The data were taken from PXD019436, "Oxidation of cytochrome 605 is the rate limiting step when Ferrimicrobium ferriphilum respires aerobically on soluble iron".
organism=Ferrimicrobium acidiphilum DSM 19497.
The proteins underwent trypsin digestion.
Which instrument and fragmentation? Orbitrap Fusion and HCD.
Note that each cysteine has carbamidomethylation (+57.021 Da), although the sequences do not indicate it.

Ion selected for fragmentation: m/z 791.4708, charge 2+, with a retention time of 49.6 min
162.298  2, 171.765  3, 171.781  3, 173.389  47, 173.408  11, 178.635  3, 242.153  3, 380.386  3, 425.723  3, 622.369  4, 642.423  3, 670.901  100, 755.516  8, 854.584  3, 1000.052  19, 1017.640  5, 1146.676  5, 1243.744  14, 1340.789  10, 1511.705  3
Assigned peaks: 642.42 [y6] | 755.52 [y7] | 854.58 [y8] | 1017.64 [y9] | 1146.68 [y10] | 1243.74 [y11] | 622.37 [y11(2+)] | 1340.79 [y12] | 670.90 [y12(2+)] | 242.15 [b3]
Proposed peptide: GAIPPEYVLAVLLAR, almost certain, 99%
PTMs: none; Chemical formula: C75H124N18O19; Theoretical neutral mass: 1580.9290 Da; Precursor error: -1.2 ppm; Bonds covered: 7 of 14; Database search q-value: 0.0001; Taxon: Ferrimicrobium acidiphilum; Measured neutral mass: 1580.927 Da; Order not fixed by the main ion series: G1-I3, A10-R15